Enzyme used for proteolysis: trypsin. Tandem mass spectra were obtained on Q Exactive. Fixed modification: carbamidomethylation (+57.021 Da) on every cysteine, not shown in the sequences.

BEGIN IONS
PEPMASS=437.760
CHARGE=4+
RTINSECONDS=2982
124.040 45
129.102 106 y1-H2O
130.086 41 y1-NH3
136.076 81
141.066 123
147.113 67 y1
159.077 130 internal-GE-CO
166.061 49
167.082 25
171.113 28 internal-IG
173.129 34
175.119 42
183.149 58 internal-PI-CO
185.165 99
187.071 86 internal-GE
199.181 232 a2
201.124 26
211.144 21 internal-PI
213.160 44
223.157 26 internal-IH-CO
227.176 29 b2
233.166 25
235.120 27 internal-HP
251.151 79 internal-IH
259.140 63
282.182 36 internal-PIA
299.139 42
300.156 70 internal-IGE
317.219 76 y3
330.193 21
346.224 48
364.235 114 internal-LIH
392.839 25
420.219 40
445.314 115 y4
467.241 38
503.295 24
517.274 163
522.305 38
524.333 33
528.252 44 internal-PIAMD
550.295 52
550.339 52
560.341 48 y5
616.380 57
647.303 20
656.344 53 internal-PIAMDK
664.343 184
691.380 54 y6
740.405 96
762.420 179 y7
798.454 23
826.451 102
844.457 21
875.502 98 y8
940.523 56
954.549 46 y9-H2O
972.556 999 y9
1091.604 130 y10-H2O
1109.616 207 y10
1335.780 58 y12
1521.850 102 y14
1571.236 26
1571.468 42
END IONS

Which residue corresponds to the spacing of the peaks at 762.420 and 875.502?
The match is leucine or isoleucine (L/I): gap 113.082, residue mass 113.084.

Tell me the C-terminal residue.
Lysine [K].

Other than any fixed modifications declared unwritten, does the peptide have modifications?
None to report.

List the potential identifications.
1. IIGELIHPIAMDKGLK, 99%